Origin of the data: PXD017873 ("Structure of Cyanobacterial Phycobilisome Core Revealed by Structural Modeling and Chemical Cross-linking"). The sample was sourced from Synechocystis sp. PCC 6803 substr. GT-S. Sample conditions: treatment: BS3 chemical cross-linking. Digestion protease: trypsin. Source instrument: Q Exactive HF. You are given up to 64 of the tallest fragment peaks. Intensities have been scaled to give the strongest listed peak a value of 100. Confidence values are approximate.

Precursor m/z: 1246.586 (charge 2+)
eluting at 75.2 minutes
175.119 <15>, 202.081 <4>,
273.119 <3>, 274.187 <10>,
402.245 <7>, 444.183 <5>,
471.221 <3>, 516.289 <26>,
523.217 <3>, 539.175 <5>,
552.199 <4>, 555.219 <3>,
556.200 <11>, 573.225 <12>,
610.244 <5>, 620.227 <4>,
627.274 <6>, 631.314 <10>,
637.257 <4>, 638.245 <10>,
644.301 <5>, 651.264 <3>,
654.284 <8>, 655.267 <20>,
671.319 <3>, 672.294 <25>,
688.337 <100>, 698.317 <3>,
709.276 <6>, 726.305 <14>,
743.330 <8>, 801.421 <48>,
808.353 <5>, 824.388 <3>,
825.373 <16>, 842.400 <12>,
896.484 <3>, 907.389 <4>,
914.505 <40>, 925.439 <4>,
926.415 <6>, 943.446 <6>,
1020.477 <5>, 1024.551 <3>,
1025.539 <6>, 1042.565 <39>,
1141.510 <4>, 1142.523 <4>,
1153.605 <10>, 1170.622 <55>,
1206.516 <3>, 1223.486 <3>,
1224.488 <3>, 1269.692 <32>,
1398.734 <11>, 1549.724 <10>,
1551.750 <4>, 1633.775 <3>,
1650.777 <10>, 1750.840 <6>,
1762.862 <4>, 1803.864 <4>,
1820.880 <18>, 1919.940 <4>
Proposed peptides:
  NSAGNEVAVTC[Trioxidation]EVQQLLGDNQVR (prob. 90%)
Molecular formula: C99H166N32O41S | Backbone bonds with an ion: 20 of 22 | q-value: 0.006 | Source protein: ATP synthase subunit beta (atpD, P26527) | Precursor neutral mass: 2491.157 Da | Order taken from the database: N1-S2, G4-N5
Fragment ions:
175.119 <15> <y1>, 202.081 <4> <b2>,
273.119 <3> <b3>, 274.187 <10> <y2>,
402.245 <7> <y3>, 444.183 <5> <b5>,
471.221 <3> <?>, 516.289 <26> <y4>,
523.217 <3> <?>, 539.175 <5> <?>,
552.199 <4> <?>, 555.219 <3> <b6-18>,
556.200 <11> <b6-17>, 573.225 <12> <b6>,
610.244 <5> <?>, 620.227 <4> <?>,
627.274 <6> <?>, 631.314 <10> <y5>,
637.257 <4> <?>, 638.245 <10> <?>,
644.301 <5> <a7>, 651.264 <3> <?>,
654.284 <8> <b7-18>, 655.267 <20> <b7-17>,
671.319 <3> <?>, 672.294 <25> <b7>,
688.337 <100> <y6>, 698.317 <3> <?>,
709.276 <6> <?>, 726.305 <14> <b8-17>,
743.330 <8> <b8>, 801.421 <48> <y7>,
808.353 <5> <?>, 824.388 <3> <b9-18>,
825.373 <16> <b9-17>, 842.400 <12> <b9>,
896.484 <3> <?>, 907.389 <4> <?>,
914.505 <40> <y8>, 925.439 <4> <b10-18>,
926.415 <6> <b10-17>, 943.446 <6> <b10>,
1020.477 <5> <?>, 1024.551 <3> <y9-18>,
1025.539 <6> <y9-17>, 1042.565 <39> <y9>,
1141.510 <4> <?>, 1142.523 <4> <?>,
1153.605 <10> <y10-17>, 1170.622 <55> <y10>,
1206.516 <3> <?>, 1223.486 <3> <b12>,
1224.488 <3> <b12+i>, 1269.692 <32> <y11>,
1398.734 <11> <y12>, 1549.724 <10> <y13>,
1551.750 <4> <?>, 1633.775 <3> <?>,
1650.777 <10> <y14>, 1750.840 <6> <?>,
1762.862 <4> <?>, 1803.864 <4> <y16-17>,
1820.880 <18> <y16>, 1919.940 <4> <y17>